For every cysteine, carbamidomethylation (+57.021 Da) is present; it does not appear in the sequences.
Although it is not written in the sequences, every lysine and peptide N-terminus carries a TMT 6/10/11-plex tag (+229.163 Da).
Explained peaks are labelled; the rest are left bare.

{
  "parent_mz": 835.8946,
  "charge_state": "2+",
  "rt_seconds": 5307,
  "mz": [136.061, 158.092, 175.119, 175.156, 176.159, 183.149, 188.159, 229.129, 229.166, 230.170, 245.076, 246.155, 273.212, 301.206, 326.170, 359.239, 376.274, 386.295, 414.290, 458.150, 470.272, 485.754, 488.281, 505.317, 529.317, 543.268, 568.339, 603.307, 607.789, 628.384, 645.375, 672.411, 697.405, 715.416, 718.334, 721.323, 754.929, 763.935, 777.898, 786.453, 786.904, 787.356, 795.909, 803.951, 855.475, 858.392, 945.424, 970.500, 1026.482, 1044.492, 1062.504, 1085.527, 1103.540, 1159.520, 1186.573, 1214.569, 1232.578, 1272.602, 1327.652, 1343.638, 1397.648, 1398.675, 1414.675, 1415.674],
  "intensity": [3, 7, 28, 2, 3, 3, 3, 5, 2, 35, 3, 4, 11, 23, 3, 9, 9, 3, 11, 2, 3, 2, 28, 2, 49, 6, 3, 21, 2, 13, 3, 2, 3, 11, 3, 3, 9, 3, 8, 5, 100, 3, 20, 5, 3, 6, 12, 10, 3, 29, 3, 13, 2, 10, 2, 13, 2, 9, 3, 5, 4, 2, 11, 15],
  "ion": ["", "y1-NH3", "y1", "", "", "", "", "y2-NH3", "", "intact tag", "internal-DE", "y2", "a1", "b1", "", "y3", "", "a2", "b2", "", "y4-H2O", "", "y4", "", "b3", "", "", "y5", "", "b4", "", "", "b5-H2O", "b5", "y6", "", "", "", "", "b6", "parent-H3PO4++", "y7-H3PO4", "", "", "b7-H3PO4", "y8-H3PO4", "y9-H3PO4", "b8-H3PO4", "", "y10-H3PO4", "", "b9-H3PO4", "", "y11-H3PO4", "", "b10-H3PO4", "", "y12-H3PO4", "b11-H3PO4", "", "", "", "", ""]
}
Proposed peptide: ALDVSAS(ph)DDEIAR
Confidence in the match: almost certain
Chemical formula: C63[13C]4H113N17[15N]O29P
Theoretical neutral mass: 1669.7763 Da
Share of listed intensity explained: 76%
Bonds covered: 12 of 12
Protein match: Acylamino-acid-releasing enzyme (APEH, P13798)
Protein positions: 181-193
Measured neutral mass: 1669.775 Da
Residues the ladder does not order: none

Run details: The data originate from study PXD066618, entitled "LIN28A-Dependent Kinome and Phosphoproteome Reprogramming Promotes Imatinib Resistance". The sample was prepared from Homo sapiens. Digested with trypsin. Acquisition: HCD on Q Exactive Plus.